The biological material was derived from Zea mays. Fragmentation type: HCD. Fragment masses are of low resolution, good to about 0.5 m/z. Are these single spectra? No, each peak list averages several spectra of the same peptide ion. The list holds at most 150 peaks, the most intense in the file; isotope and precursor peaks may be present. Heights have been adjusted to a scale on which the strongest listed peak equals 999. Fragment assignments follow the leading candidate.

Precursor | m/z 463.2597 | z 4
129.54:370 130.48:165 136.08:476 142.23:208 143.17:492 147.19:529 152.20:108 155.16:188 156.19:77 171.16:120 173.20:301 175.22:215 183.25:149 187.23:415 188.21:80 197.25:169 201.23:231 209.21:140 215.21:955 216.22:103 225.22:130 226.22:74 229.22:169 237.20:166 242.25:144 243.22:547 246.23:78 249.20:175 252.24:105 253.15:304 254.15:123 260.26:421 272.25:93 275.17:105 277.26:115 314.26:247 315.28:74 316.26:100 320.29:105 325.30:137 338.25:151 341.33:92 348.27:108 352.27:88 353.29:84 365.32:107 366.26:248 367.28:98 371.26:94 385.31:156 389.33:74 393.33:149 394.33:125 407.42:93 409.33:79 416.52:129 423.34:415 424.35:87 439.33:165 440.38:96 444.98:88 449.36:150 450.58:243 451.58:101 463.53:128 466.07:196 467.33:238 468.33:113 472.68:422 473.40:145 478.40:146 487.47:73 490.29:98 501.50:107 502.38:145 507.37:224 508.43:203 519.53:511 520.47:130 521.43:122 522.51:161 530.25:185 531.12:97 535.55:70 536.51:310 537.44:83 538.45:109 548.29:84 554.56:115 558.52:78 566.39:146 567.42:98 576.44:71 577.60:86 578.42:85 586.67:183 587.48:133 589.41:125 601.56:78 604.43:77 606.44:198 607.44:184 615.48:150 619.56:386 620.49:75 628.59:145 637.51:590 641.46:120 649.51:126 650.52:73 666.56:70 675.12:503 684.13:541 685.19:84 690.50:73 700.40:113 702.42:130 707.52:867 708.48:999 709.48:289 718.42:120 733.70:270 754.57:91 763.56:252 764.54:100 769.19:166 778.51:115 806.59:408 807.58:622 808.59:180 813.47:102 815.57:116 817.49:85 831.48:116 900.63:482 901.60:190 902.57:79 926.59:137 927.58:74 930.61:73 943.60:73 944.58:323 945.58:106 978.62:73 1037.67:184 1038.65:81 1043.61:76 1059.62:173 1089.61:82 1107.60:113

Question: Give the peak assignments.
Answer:
ion	m/z
immonium Y	136.08
y1	147.19
a2	215.21
b2-H2O	225.22
y2-H2O	242.25
b2	243.22
y2	260.26
b3	314.26
b4	385.31
b8++	407.42
y3	423.34
y3 isotope	424.35
y8++	519.53
b10-H2O++	535.55
y4	536.51
y4 isotope	537.44
b11++	601.56
y10++	619.56
y5	649.51
y11++	684.13
b7	700.40
y12++	733.70
y6	763.56
y6 isotope	764.54
y13++	769.19
b8	813.47
y7	900.63
y7 isotope	901.60
y8	1037.67
y8 isotope	1038.65

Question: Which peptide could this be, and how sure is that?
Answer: LEAAVESIHHNLLYLK
Probability: 0.99

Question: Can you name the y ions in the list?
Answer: y1, y2, y3, y4, y5, y6, y7, y8, y10, y11, y12 and y13.

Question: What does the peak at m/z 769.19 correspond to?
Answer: The signal at m/z 769.19 corresponds to y13++, namely the last 13 residues (AVESIHHNLLYLK), charge 2+.